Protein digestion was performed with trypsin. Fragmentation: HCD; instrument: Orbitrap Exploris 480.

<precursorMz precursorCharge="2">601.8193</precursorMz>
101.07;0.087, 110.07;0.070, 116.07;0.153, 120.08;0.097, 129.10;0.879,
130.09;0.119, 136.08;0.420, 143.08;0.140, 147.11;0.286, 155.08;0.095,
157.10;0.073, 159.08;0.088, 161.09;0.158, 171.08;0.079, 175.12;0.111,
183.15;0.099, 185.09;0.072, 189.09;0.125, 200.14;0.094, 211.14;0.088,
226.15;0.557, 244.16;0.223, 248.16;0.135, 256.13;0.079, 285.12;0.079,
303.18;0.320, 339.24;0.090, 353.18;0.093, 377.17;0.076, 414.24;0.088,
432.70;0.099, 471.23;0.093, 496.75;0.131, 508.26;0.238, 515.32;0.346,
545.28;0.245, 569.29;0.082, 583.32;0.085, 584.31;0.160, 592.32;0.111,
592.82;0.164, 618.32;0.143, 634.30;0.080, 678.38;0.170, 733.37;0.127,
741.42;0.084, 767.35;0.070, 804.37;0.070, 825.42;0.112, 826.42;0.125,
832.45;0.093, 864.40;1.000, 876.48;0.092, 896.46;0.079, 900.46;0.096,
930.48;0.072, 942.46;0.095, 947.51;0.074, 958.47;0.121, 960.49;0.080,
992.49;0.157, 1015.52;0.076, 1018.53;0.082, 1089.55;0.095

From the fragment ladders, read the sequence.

The neutral mass of the precursor (m/z 601.8193, 2+) is 1201.624 Da.

The y series goes from the C-terminus, and its starting value is water plus a proton (19.018):
y1 175.12: +156.10 = R
y2 303.18: +128.06 = Q
y? 767.35: +464.17 = unidentified residues
y? 864.40: +97.05 = P
y? 992.49: +128.09 = K
y? 1089.55: +97.06 = P
Last y ion to whole peptide (MH+): 113.08 = L/I

b series, read from the N-terminus, starting from a proton (1.007):
b2 211.14: +210.13 = a gap that may be L/I + P (this step gives no order)
b3 339.24: +128.10 = K
b? 900.46: +561.22 = unidentified residues
What is left from the last b ion to MH+ less water: 284.16 = a gap that may be Q + R (this step gives no order)

What the steps support is LPKP<gap 464.17>QR; they leave the rest open. I and L are not distinguished.

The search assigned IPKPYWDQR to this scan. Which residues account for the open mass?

YWD weighs 464.170, for the gap of 464.17.
Its calculated mass is 1201.624 Da, and the precursor gives 1201.624.

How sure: 99%
Fragment matches: 101.07 (Q immonium), 136.08 (Y immonium), 175.12 (y1), 183.15 (a2), 211.14 (b2), 303.18 (y2), 339.24 (b3), 432.70 (y6++), 496.75 (y7++), 545.28 (y8++), 592.82 (precursor-H2O++), 767.35 (y5), 864.40 (y6), 900.46 (b7), 992.49 (y7), 1089.55 (y8)
Probably co-isolated: STTDKAEATAM(ox)YPGITK [z=3] - 147.11 (y1), 189.09 (b2), 248.16 (y2), 515.32 (y5), 678.38 (y6), 804.37 (b8), 825.42 (y7), 896.46 (y8)